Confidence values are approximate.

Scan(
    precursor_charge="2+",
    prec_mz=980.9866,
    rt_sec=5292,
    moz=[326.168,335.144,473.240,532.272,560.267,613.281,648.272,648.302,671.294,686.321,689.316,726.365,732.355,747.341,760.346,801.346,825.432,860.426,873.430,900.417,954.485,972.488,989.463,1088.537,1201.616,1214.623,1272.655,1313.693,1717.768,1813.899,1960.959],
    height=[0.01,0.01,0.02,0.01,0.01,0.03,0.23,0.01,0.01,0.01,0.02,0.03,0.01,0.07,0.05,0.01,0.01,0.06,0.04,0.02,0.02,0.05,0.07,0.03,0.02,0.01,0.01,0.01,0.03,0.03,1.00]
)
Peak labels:
| m/z | ion |
|---|---|
| 335.144 | y2 +C[+57.0215]R |
| 648.272 | y5 +PTD |
| 747.341 | y6 +V |
| 860.426 | y7 +L |
| 989.463 | y8 +E |
| 1088.537 | y9 +V |
| 1201.616 | y10 +L |
| 1272.655 | y11 +A |
| 1813.899 | y16 |
| 473.240 | b4 |
| 560.267 | b5 +S |
| 689.316 | b6 +E |
| 760.346 | b7 +A |
| 873.430 | b8 +L |
| 972.488 | b9 +V |
| 1214.623 | b11 +EL |
| 1313.693 | b12 +V |
| 671.294 | b6-H2O |
| 954.485 | b9-H2O |
| 532.272 | a5 |
| 732.355 | a7 |
| 1960.959 | precursor |
| 326.168 | internal PLD |
| 613.281 | internal PLDSEA |
Candidate: FPLDSEALVELVPTDC[+57.0215]R (0.99)
Molecular formula: C86H137N21O29S
Source protein: Complement component 5 (c5, A0A8C9XJE4)
Location: 1652-1668
Measured neutral mass: 1959.959 Da
Order not fixed by the main ion series: P2-D4, P13-D15, C16-R17

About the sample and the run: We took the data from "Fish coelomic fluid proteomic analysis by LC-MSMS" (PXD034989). The proteins were cleaved with trypsin. Acquisition was done on timsTOF Pro.